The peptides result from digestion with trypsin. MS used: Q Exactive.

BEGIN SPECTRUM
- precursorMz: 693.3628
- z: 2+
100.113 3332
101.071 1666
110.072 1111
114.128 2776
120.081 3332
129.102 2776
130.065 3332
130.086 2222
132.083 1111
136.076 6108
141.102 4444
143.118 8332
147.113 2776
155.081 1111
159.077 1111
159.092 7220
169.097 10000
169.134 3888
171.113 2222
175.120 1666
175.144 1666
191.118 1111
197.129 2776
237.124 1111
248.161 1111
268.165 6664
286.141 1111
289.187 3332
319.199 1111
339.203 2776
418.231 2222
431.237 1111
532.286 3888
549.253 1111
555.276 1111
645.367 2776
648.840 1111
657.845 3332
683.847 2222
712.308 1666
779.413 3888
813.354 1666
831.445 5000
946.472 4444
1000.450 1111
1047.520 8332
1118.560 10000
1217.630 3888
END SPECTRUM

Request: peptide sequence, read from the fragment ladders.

The precursor m/z of 693.3628 at charge 2+ translates to a neutral mass of 1384.711 Da.

y ions: C-terminus first, starting mass water plus a proton (19.018):
y1 175.120: +156.102 = R
y3 431.237: +256.117 = perhaps Q + Q
y4 532.286: +101.049 = T
y5 645.367: +113.081 = L/I
y6 831.445: +186.078 = W
y7 946.472: +115.027 = D
y8 1047.520: +101.048 = T
y9 1118.560: +71.040 = A
y10 1217.630: +99.070 = V
Spacing between the final y ion and MH+: 168.09 = maybe A + P; order not shown

b ladder as read from the N-terminus, with a proton (1.007) as the base:
b2 169.097: +168.090 = maybe A + P; order not shown
b3 268.165: +99.068 = V
b4 339.203: +71.038 = A
b6 555.276: +216.073 = maybe D + T, or E + S; order not shown

The steps fix [gap 168.090]VATDWLT[gap 256.117]R, where a mass stands for residues that they leave open. Any L could be I.

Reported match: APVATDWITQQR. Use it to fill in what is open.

AP weighs 168.090, for the gap of 168.090.
QQ weighs 256.117, for the gap of 256.117.
Whole peptide: calculated 1384.710 Da, measured 1384.711.

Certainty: 0.99
Ion assignments: {"101.071": "Q immonium", "141.102": "a2+", "143.118": "int. VA-CO", "159.092": "W immonium", "169.097": "b2+", "169.134": "int. PV-CO", "171.113": "int. VA", "175.120": "y1+", "197.129": "int. PV", "268.165": "b3+", "339.203": "b4+", "431.237": "y3+", "532.286": "y4+", "555.276": "b6+", "645.367": "y5+", "648.840": "y11-H2O++", "657.845": "y11++", "831.445": "y6+", "946.472": "y7+", "1047.520": "y8+", "1118.560": "y9+", "1217.630": "y10+"}